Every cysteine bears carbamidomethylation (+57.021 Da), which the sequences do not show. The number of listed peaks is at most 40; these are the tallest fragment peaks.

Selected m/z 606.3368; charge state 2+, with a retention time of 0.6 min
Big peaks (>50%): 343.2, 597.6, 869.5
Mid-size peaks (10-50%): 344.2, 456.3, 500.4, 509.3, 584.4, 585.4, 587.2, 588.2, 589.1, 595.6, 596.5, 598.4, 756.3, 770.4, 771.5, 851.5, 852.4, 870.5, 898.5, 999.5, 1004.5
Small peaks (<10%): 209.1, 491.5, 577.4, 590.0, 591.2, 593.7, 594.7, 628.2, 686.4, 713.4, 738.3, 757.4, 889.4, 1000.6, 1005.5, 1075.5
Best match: VLTQGEGAIPAR, 65%; else VITQGEGAIPAR, 30%
Labelled peaks under the best match: y3 at 343.2, y4 at 456.3, y10-H2O^2+ at 491.5, y10^2+ at 500.4, y5-H2O at 509.3, y6 at 584.4, y6 isotope at 585.4, parent-H2O^2+ at 597.6, b6 at 628.2, y7 at 713.4, b8-H2O at 738.3, b8 at 756.3, b8 isotope at 757.4, y8 at 770.4, y8 isotope at 771.5, b9-H2O at 851.5, b9 at 869.5, b9 isotope at 870.5, y9 at 898.5, y10 at 999.5, y10 isotope at 1000.6

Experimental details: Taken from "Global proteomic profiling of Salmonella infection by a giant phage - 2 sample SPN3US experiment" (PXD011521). enzyme=trypsin. Tandem mass spectra were obtained on LTQ Orbitrap Velos. Low-resolution MS/MS; allow 0.5 m/z on fragment masses.